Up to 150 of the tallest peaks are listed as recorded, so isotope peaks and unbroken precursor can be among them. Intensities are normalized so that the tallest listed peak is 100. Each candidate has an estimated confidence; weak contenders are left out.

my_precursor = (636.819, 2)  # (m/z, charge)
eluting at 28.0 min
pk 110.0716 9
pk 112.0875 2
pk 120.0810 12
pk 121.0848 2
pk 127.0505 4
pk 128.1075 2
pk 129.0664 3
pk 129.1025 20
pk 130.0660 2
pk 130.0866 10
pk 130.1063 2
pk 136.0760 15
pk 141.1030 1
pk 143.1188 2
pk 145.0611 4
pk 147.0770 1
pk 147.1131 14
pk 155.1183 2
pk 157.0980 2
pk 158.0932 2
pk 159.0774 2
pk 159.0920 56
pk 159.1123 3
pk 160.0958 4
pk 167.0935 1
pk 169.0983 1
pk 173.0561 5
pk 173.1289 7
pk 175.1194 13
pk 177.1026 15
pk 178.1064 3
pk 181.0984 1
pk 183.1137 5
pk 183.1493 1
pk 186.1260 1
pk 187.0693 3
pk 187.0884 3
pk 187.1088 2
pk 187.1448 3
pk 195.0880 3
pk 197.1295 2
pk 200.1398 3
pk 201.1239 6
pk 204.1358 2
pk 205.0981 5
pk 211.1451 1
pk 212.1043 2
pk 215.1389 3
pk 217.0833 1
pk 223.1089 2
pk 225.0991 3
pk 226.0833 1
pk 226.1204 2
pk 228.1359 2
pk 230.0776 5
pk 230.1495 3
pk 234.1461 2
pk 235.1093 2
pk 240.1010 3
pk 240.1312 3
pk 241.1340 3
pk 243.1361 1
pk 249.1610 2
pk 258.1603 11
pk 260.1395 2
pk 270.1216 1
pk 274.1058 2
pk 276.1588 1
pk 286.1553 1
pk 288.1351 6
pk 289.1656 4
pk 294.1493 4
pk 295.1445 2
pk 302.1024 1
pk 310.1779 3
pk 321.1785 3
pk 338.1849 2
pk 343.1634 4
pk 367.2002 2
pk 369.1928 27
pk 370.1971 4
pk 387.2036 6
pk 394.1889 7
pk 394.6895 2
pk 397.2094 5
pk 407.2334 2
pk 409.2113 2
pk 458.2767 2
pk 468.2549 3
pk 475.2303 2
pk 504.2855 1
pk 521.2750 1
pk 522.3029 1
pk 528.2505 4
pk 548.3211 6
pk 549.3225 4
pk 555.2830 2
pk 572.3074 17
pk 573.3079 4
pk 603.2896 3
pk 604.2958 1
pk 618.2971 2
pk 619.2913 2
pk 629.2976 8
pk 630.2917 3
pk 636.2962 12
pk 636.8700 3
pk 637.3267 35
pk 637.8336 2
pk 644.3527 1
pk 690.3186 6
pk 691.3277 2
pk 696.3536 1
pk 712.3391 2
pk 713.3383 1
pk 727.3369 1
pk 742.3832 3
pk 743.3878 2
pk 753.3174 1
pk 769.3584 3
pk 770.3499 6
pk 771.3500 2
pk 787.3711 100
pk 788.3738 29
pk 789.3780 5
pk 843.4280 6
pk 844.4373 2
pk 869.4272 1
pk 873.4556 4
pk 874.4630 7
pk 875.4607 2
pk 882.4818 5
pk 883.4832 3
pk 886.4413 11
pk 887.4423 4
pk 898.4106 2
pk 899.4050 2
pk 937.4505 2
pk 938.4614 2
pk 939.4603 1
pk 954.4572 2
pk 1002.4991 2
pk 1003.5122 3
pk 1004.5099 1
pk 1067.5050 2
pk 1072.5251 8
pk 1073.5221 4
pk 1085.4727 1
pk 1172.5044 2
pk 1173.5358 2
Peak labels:
112.09	R-17 immonium
158.09	y1-17
159.09	W immonium
160.10	W immonium iso1
173.13	a2
175.12	y1
183.11	b2-18
197.13	VP internal
201.12	b2
258.16	WV-28 internal
260.14	TW-28 internal
286.16	WV internal
288.14	TW internal
289.17	y2
369.19	b3-18
370.20	b3-18 iso1
387.20	b3
394.19	y7^2
394.69	y7^2 iso1
475.23	y4
528.25	y9-17^2
603.29	y5
604.30	y5 iso1
690.32	y6
691.33	y6 iso1
769.36	y7-18
770.35	y7-17
771.35	y7-17 iso1
787.37	y7
788.37	y7 iso1
789.38	y7 iso2
886.44	y8
887.44	y8 iso1
1072.53	y9
1073.52	y9 iso1
Peptide call: VTWVPSQGENR, probability 99%
Monoisotopic mass: 1271.6258 Da; Explained intensity: 46%; Bonds covered: 8 of 10; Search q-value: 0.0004; Observed mass: 1271.623 Da

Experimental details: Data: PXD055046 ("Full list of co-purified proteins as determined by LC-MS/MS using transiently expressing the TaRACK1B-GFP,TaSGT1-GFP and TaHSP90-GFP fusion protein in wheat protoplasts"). Species: Triticum aestivum. GFP-tagged wheat proteins TaRACK1B, TaSGT1 and TaHSP90 were transiently expressed in wheat protoplasts and immunoprecipitated to identify their co-purifying interacting proteins by LC-MS/MS. Each run holds the pull-down of one bait protein. Recorded for this sample: material: protoplasts; genotype: transient expression of TaSGT1-GFP; treatment: bait TaSGT1-GFP; time: 16 h after transfection; extract: immunoprecipitation eluate. Enzyme used for proteolysis: trypsin. Peptides were fragmented with HCD.